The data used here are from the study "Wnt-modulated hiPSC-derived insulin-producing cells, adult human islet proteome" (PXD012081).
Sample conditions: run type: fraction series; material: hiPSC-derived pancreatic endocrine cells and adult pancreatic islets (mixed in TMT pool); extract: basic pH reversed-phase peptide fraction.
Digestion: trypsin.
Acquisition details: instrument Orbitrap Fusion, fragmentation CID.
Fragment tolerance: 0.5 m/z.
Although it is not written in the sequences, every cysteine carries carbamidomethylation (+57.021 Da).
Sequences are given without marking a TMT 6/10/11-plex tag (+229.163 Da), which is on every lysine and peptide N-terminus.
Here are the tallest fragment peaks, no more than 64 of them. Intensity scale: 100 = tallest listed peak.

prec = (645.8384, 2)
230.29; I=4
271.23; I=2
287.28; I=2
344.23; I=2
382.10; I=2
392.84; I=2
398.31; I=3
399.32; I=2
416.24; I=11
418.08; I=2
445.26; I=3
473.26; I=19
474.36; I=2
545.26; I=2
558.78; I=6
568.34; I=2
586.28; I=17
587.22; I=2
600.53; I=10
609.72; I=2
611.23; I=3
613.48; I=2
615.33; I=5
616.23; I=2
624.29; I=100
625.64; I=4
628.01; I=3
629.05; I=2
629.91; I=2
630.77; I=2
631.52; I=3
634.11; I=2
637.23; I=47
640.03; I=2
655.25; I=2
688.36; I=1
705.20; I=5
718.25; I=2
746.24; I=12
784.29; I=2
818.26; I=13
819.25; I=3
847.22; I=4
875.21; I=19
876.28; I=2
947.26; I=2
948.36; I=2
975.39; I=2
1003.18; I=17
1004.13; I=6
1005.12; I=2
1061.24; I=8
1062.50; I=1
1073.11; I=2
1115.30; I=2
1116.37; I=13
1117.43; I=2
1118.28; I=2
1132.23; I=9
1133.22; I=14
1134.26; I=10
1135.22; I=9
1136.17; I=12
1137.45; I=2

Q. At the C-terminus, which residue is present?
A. Arginine [R].

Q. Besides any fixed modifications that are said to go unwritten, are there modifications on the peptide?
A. No, none.

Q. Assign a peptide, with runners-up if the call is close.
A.
1. GGEICEQLR (99%)

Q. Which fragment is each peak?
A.
mz,ion
416.24,y_3
445.26,a_3
473.26,b_3
474.36,b_3+i
545.26,y_4
586.28,b_4
587.22,b_4+i
705.20,y_5
718.25,a_5
746.24,b_5
818.26,y_6
819.25,y_6+i
847.22,a_6
875.21,b_6
876.28,b_6+i
947.26,y_7
1003.18,b_7
1004.13,b_7+i
1116.37,b_8
1117.43,b_8+i

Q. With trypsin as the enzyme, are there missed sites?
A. It has none.

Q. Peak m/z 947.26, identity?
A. m/z 947.26 represents y_7, namely the last 7 residues (EICEQLR), charge 1+.

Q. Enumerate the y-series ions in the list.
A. y3, y4, y5, y6 and y7.

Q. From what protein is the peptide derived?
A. Valine--tRNA ligase, mitochondrial (VARS2, Q5ST30), residues 226 to 234.